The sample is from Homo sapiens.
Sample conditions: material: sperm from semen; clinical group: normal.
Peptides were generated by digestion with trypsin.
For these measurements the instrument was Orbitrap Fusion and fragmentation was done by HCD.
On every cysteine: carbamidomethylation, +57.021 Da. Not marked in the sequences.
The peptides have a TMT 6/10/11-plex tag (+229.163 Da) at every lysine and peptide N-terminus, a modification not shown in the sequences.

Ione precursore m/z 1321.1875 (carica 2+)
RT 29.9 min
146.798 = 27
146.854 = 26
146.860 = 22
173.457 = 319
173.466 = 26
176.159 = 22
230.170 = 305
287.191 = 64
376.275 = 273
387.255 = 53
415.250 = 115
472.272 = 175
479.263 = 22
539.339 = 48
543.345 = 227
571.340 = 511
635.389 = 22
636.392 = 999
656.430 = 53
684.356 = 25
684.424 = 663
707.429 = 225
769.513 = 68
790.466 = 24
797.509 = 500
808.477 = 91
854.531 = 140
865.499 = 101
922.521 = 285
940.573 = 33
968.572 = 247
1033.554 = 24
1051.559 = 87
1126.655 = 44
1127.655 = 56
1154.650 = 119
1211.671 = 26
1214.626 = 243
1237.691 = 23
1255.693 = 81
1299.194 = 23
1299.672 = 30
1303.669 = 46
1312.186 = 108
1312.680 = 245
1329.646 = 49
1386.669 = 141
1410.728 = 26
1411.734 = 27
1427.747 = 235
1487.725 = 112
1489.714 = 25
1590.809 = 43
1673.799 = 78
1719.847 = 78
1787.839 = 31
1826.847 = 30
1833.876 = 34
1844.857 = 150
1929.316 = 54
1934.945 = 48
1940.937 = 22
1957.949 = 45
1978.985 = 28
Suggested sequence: GQGVLIGNWTGDYEGGTAPYK 99%
PTMs: only the fixed ones | Molecular formula: C114[13C]8H183N27[15N]2O36 | Intensity explained: 90% | Bond coverage: 20 of 20 | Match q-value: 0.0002 | Protein match: Protein-glutamine gamma-glutamyltransferase 4 (TGM4, P49221) | Protein positions: 225-245 | Protein's organism: Homo sapiens | Precursor neutral mass: 2640.360 Da | Residues whose order the peaks leave open: none
Labelled peaks:
376.275 y1
539.339 y2
636.392 y3
707.429 y4
808.477 y5
865.499 y6
922.521 y7
1051.559 y8
1214.626 y9
1329.646 y10
1386.669 y11
1487.725 y12
1673.799 y13
1787.839 y14
1844.857 y15
1957.949 y16
287.191 b1
415.250 b2
472.272 b3
571.340 b4
684.424 b5
797.509 b6
854.531 b7
968.572 b8
1154.650 b9
1255.693 b10
1427.747 b12
1590.809 b13
1719.847 b14
1934.945 b17
790.466 y5-H2O
1033.554 y8-H2O
1826.847 y15-H2O
1940.937 y16-NH3
1237.691 b10-H2O
1410.728 b12-NH3
387.255 a2
543.345 a4
656.430 a5
769.513 a6
940.573 a8
1126.655 a9
1312.186 p-H2O²⁺
1312.680 p-NH3²⁺
230.170 whole tag
1127.655 a9 M+1
1411.734 b12-NH3 M+1